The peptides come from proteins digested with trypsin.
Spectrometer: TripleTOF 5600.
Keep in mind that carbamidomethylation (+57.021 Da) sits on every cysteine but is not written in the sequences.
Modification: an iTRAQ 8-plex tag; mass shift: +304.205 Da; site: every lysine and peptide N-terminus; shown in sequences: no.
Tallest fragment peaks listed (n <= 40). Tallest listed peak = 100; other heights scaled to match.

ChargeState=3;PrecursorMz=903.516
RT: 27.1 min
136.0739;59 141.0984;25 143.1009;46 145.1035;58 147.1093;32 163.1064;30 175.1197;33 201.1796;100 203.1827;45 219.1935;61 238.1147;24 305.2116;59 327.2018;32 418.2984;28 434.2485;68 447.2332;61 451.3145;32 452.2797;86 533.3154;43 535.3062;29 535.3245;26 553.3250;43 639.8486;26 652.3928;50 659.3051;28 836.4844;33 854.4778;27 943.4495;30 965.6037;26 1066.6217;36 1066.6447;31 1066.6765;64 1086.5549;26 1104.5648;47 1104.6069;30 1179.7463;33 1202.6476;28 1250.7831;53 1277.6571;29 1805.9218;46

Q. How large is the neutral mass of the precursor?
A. 2707.526 Da, obtained as 3 × (m/z − 1.00728).

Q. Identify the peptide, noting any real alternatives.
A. FTVTTYSPTGVAITSTGIKR
Chance of being right: 99%
Runners-up: none found

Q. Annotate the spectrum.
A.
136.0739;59[immonium Y] 141.0984;25[?] 143.1009;46[?] 145.1035;58[?] 147.1093;32[?] 163.1064;30[?] 175.1197;33[y1] 201.1796;100[?] 203.1827;45[?] 219.1935;61[?] 238.1147;24[?] 305.2116;59[intact tag] 327.2018;32[?] 418.2984;28[?] 434.2485;68[?] 447.2332;61[?] 451.3145;32[?] 452.2797;86[b1] 533.3154;43[?] 535.3062;29[?] 535.3245;26[b2-H2O] 553.3250;43[b2] 639.8486;26[?] 652.3928;50[b3] 659.3051;28[?] 836.4844;33[b5-H2O] 854.4778;27[b5] 943.4495;30[?] 965.6037;26[y6] 1066.6217;36[?] 1066.6447;31[y7] 1066.6765;64[?] 1086.5549;26[?] 1104.5648;47[?] 1104.6069;30[b7] 1179.7463;33[y8] 1202.6476;28[?] 1250.7831;53[y9] 1277.6571;29[?] 1805.9218;46[?]

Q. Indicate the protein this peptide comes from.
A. Mitochondrial outer membrane protein porin (Ahy_B10g105436, A0A444X7Z4), residues 29 to 48 (not unique: other genes encoding it, 1).

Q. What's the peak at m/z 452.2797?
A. At m/z 452.2797: b1, corresponding to the first residue (F), charge 1+.

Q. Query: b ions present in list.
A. b1, b2, b3, b5 and b7.

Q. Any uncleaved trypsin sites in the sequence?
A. 1 missed, following K19.